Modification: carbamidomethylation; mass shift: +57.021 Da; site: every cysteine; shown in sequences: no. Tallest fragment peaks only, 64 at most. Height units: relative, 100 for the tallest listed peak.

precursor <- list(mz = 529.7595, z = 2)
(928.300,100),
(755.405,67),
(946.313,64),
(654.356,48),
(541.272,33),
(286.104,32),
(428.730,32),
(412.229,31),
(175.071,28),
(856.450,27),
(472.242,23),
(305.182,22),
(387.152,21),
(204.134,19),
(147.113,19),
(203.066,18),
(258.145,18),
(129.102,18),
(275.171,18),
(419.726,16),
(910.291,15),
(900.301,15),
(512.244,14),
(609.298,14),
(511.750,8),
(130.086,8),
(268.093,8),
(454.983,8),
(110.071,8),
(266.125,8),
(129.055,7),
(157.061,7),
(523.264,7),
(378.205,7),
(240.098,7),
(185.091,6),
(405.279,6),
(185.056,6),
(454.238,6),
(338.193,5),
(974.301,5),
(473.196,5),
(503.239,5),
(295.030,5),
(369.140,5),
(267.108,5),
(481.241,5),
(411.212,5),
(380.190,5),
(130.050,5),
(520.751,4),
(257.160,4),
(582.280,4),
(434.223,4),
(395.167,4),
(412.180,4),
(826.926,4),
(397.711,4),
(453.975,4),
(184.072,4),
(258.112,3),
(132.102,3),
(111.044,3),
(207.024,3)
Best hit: DSTTLEHQK
Match probability: 0.99
Modified residues: none | Molecular formula: C43H71N13O18 | Share of listed intensity explained: 56% | Backbone bonds with an ion: 8 of 8 | Taxon: Homo sapiens | Observed mass: 1057.504 Da | Residues the ladder does not order: none
Peak identities: {"imm. H": 110.07, "y1-18": 129.10, "y1-17": 130.09, "y1": 147.11, "a2": 175.07, "b2-18": 185.06, "b2": 203.07, "y2-18": 257.16, "y2-17": 258.15, "HQ internal": 266.13, "EH internal": 267.11, "y2": 275.17, "b3-18": 286.10, "y6^2+": 378.21, "LEH internal": 380.19, "b4-18": 387.15, "EHQ internal": 395.17, "y3": 412.23, "y7-18^2+": 419.73, "y7^2+": 428.73, "y8^2+": 472.24, "TLEH internal": 481.24, "parent-18^2+": 520.75, "y4-18": 523.26, "y4": 541.27, "y5": 654.36, "y6": 755.41, "y7": 856.45}

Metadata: The sample comes from Homo sapiens. Frag. method: HCD.